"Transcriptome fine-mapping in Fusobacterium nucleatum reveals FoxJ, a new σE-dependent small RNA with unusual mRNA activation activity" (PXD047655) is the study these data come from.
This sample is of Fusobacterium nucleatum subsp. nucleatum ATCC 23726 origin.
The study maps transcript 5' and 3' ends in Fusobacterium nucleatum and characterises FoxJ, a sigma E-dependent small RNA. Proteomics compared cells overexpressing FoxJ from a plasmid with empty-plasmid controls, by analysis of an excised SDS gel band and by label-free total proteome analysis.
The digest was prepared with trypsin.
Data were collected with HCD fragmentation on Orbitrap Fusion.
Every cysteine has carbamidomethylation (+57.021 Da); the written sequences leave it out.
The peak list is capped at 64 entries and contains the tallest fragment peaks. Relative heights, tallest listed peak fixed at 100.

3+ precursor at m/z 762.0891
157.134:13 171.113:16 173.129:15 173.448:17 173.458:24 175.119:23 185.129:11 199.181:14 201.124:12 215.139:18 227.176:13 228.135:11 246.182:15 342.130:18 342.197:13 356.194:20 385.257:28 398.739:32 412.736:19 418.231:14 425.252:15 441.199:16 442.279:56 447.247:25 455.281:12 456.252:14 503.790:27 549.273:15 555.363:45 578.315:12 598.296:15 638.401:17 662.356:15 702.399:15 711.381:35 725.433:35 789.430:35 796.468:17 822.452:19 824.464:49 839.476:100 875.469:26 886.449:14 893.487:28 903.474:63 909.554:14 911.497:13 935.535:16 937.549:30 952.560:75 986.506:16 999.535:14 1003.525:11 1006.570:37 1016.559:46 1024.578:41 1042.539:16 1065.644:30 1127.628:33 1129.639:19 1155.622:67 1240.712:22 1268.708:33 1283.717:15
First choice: LPSREQLLSMLLNSM[+15.9949]LGPIR 0.99
Mods: oxidation on M15
Formula: C99H174N28O29S2
Calculated mass: 2283.2443 Da
Bonds covered: 13 of 19
Protein: Large ribosomal subunit protein uL10 (rplJ, Q8RHI4)
Position in protein: 133-152
Species: Fusobacterium nucleatum
Observed mass: 2283.245 Da
Residues the ladder does not order: L1-Q6, P18-I19
Peak assignments:
175.119	y1
385.257	y3
442.279	y4
555.363	y5
702.399	y6
789.430	y7
903.474	y8
1016.559	y9
1129.639	y10
711.381	b6
356.194	b6++
824.464	b7
412.736	b7++
937.549	b8
1024.578	b9
1155.622	b10
578.315	b10++
1268.708	b11
425.252	y4-NH3
638.401	y6-CH4SO
725.433	y7-CH4SO
839.476	y8-CH4SO
886.449	y8-NH3
952.560	y9-CH4SO
999.535	y9-NH3
1065.644	y10-CH4SO
1283.717	y12-CH4SO
1006.570	b9-H2O
503.790	b9-H2O++
796.468	a7
909.554	a8
1127.628	a10
1240.712	a11
171.113	internal LG
173.129	internal LS-CO
199.181	internal LL-CO
201.124	internal LS
227.176	internal LL
228.135	internal LN
598.296	internal PSREQ